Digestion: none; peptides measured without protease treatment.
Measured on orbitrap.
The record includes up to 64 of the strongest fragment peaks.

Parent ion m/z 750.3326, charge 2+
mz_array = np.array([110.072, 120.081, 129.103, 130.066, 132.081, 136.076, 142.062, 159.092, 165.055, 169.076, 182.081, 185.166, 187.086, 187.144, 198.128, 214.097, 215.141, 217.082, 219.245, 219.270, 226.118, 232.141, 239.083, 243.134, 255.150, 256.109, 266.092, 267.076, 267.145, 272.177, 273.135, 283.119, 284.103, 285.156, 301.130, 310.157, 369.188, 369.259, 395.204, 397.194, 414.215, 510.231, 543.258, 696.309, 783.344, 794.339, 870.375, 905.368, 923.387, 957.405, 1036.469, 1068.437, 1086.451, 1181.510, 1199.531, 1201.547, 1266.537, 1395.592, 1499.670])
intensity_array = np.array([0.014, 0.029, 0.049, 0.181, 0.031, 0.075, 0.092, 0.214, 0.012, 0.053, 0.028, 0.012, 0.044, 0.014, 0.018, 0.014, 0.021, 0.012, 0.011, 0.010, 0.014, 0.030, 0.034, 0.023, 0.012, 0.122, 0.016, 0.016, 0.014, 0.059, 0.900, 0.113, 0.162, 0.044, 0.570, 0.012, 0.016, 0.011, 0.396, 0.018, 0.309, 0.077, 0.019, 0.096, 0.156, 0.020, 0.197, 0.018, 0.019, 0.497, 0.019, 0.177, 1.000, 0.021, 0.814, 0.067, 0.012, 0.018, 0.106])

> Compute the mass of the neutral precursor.
That works out to 1498.651 Da: (m/z − 1.00728) × 2.

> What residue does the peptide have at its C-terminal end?
Y (tyrosine).

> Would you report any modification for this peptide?
No, there is none to report.

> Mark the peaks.
1086.451  y9
273.135  a2
1199.531  y10
301.130  b2
957.405  y8
395.204  y3
414.215  b3
159.092  imm(W)
870.375  y7
1068.437  y9-H2O
284.103  b2-NH3
783.344  y6
283.119  b2-H2O
696.309  y5
510.231  y4
136.076  imm(Y)
182.081  y1
243.134  internal IE
215.141  internal IE-CO
543.258  b4
217.082  internal ES

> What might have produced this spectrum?
NWIESSSWDGRY
Chance of being right: 0.99